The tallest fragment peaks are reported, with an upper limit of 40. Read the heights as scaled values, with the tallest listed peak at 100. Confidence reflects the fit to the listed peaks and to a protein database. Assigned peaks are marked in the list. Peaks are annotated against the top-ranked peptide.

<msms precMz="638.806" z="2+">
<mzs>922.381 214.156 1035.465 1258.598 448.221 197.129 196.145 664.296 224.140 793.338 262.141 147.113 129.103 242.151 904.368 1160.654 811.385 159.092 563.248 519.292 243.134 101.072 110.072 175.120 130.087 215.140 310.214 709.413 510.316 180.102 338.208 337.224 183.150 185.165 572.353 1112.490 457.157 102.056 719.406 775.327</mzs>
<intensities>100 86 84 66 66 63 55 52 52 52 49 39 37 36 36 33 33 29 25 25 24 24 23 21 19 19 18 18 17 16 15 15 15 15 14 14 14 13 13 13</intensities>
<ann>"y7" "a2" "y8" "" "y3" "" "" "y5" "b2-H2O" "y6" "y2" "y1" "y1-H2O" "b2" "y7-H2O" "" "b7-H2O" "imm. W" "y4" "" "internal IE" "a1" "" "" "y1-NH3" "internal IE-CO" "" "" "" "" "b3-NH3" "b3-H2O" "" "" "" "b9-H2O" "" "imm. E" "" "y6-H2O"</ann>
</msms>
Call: QLIEETDWDK (99%)
PTMs: none
Chemical formula: C56H85N13O21
Theoretical neutral mass: 1275.5983 Da
Explained intensity: 69%
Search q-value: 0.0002
Taxon: Streptomyces rimosus

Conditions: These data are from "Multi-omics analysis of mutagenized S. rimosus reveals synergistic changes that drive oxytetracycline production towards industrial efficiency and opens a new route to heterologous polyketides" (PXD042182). Organism: Streptomyces rimosus subsp. rimosus. Experimental condition: material: cells. The enzyme used for digestion was trypsin. Run on Q Exactive HF. Multiply charged fragments may be listed at their singly charged m/z, since the data were charge-deconvoluted.